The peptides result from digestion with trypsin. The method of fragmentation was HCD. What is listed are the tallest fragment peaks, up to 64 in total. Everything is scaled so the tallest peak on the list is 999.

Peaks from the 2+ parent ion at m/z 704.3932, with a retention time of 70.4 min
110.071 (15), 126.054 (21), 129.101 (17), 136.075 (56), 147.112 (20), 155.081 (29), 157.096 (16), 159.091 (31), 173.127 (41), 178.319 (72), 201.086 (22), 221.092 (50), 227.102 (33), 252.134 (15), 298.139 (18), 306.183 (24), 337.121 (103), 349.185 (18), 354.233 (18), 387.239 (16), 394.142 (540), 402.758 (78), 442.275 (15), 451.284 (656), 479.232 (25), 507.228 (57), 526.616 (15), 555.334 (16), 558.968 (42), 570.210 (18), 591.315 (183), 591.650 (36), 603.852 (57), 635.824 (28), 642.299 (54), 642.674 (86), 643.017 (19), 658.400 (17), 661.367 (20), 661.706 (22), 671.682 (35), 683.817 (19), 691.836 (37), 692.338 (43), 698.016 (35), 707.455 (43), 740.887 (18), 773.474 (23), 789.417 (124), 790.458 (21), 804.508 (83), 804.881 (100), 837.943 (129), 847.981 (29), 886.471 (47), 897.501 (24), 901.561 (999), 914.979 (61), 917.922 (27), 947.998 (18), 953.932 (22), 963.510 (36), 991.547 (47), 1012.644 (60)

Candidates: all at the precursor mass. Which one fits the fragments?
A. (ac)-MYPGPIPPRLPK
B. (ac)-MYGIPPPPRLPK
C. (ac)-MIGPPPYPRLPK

B ((ac)-MYGIPPPPRLPK). Matched fragment ions of the b and y series: 4 for A, 10 for B and 3 for C.

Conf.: high
Interpreted peaks: y1 at 147.112 | y6 at 707.455 | y6++ at 354.233 | y7 at 804.508 | y7++ at 402.758 | y8 at 901.561 | y8++ at 451.284 | b2 at 337.121 | b3 at 394.142 | b4 at 507.228 | y1-H2O at 129.101 | a4 at 479.232 | internal YG at 221.092 | internal PPPPRL at 658.400 | immonium Y at 136.075